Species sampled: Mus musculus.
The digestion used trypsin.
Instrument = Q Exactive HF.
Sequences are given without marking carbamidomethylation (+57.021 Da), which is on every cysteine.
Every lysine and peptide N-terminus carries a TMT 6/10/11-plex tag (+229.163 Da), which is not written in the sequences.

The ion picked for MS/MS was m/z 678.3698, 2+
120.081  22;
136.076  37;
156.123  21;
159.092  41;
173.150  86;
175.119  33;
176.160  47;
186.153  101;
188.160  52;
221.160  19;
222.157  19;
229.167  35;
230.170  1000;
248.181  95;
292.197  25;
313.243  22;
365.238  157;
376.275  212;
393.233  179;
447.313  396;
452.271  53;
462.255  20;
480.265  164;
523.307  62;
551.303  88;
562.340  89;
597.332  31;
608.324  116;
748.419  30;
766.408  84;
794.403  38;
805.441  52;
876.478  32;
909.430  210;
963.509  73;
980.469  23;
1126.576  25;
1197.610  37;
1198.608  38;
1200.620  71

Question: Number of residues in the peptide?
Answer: 8 amino acid residues.

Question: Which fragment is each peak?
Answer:
ion	m/z
y1 +K	376.28
y2 +A	447.31
y3 +D	562.34
y4 +W	748.42
y5 +G	805.44
y6 +A	876.48
y7 +S	963.51
b1 +Y	393.23
b2 +S	480.27
b3 +A	551.30
b4 +G	608.32
b5 +W	794.40
b6 +D	909.43
b7 +A	980.47
b2-H2O	462.26
a1	365.24
a2	452.27
a3	523.31
a5	766.41
imm. Y	136.08
imm. W	159.09
whole tag	230.17

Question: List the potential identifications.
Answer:
1. YSAGWDAK 99%

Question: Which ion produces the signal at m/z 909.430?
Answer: At m/z 909.430: b6, corresponding to the first 6 residues (YSAGWD), charge 1+.